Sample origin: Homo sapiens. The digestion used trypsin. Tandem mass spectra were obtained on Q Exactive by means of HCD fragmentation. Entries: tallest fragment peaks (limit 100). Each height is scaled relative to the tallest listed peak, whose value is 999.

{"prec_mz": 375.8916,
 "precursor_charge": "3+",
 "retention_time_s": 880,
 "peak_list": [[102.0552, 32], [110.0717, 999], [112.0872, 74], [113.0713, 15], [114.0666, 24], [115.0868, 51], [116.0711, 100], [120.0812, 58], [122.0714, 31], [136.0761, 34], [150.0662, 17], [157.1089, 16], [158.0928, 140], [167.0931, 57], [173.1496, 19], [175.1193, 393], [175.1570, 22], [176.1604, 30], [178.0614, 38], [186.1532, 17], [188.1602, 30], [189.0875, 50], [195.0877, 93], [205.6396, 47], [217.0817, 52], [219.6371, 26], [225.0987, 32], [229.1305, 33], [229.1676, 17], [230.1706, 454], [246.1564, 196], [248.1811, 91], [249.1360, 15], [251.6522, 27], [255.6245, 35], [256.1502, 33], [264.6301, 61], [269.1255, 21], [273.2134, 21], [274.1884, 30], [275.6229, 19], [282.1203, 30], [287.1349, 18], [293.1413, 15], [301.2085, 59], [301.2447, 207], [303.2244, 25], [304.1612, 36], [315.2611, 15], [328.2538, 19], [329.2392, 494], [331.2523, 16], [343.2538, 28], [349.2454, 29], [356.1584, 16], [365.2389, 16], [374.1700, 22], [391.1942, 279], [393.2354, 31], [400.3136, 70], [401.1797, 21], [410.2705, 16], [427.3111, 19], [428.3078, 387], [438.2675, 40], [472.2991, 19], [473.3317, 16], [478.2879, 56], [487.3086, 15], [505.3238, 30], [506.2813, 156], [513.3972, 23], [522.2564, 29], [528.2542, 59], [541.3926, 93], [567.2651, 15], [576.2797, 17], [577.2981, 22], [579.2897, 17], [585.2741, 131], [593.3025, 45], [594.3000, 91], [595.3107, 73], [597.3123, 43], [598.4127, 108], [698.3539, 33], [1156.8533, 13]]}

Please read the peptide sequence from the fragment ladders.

The precursor appears at m/z 375.8916 with charge 3+; its neutral mass is 1124.653 Da.

y ladder as read from the C-terminus, with water plus a proton (19.018) as the base:
y1 175.1193: +156.1015 = R
y2 304.1612: +129.0419 = E
y3 391.1942: +87.0330 = S
y4 528.2542: +137.0600 = H
y5 585.2741: +57.0199 = G
y6 698.3539: +113.0798 = L/I
From the end of the y ladder to the whole peptide (MH+): 427.31 = perhaps V + V, after taking off the terminal +229.16

Here is the b series, read from the N-terminus and starting from a proton (1.007):
b1 329.2392: +328.2319 = V with the terminal +229.16
b2 428.3078: +99.0686 = V
b3 541.3926: +113.0848 = L/I
b4 598.4127: +57.0201 = G

Assigned peptide [TMT6plex]-VVLGHSER, theoretical mass 1124.650 Da. These steps cannot tell L from I.

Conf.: 0.99
Annotation: 175.1193: y1; 304.1612: y2; 391.1942: y3; 528.2542: y4; 264.6301: y4++; 585.2741: y5; 293.1413: y5++; 698.3539: y6; 329.2392: b1; 428.3078: b2; 541.3926: b3; 598.4127: b4; 157.1089: y1-H2O; 158.0928: y1-NH3; 287.1349: y2-NH3; 374.1700: y3-NH3; 255.6245: y4-H2O++; 567.2651: y5-H2O; 301.2447: a1; 400.3136: a2; 513.3972: a3; 167.0931: GH-CO internal; 189.0875: SE-CO internal; 195.0877: GH internal; 217.0817: SE internal; 225.0987: HS internal; 282.1203: GHS internal; 102.0552: imm(E); 110.0717: imm(H); 112.0872: imm(R-NH3); 230.1706: cleaved tag